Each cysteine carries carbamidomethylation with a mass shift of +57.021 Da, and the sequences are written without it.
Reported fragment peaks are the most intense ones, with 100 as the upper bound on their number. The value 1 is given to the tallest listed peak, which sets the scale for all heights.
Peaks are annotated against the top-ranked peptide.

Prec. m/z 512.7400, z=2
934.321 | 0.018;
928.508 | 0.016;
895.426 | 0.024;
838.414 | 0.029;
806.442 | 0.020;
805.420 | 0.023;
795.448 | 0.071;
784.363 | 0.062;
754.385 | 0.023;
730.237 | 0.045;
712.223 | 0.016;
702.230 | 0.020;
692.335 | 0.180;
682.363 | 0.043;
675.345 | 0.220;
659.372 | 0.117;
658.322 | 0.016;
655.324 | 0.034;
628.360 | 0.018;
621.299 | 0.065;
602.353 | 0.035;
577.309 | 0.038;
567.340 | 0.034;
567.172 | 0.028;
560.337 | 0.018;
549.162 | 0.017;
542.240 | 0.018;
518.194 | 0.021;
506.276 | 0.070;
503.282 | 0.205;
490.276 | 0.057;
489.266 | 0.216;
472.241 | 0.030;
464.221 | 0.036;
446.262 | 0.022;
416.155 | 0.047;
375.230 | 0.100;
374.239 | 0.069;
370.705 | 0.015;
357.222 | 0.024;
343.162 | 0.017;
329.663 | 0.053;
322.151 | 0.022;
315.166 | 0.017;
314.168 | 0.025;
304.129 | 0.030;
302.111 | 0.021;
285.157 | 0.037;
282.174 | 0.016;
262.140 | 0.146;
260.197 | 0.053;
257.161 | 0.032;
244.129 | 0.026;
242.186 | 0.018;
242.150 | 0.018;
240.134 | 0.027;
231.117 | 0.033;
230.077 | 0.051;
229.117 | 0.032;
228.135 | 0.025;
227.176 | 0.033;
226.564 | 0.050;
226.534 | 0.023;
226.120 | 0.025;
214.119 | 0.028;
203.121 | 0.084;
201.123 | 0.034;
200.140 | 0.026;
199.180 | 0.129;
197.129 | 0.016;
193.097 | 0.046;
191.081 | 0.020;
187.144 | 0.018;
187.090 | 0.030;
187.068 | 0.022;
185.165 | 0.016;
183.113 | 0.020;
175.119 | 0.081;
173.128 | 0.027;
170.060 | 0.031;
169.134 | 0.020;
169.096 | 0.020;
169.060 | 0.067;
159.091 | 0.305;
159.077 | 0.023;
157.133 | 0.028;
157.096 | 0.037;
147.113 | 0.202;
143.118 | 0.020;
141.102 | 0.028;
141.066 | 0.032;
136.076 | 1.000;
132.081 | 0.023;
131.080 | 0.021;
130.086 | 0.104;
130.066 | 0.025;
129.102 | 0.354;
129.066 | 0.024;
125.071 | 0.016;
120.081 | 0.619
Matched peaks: 147.113 (y1 +K); 260.197 (y2 +L); 374.239 (y3 +N); 489.266 (y4 +D); 675.345 (y5 +W); 838.414 (y6 +Y); 895.426 (y7 +G); 129.102 (y1-18); 130.086 (y1-17); 242.186 (y2-18); 472.241 (y4-17); 658.322 (y5-17); 329.663 (y5-17^2+); 169.060 (b2-18); 159.077 (a2); 343.162 (internal-DNL); 416.155 (internal-WDN); 136.076 (imm. Y); 159.091 (imm. W)
Top hit: EGYWDNLK
Confidence: confident, 99%
Modified residues: none; Calculated mass: 1023.4662 Da; Error: -0.7 ppm; Explained intensity: 43%; Cleavages seen: 7 of 7; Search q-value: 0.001; Order not fixed by the main ion series: none

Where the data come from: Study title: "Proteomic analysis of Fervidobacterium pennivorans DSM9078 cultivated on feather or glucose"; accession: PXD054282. Species of origin: Fervidobacterium pennivorans DSM 9078. The sample: strain: DSM 9078; genome: CP003260. Digestion of the proteins employed trypsin. The mass spectrometer was Orbitrap Exploris 480.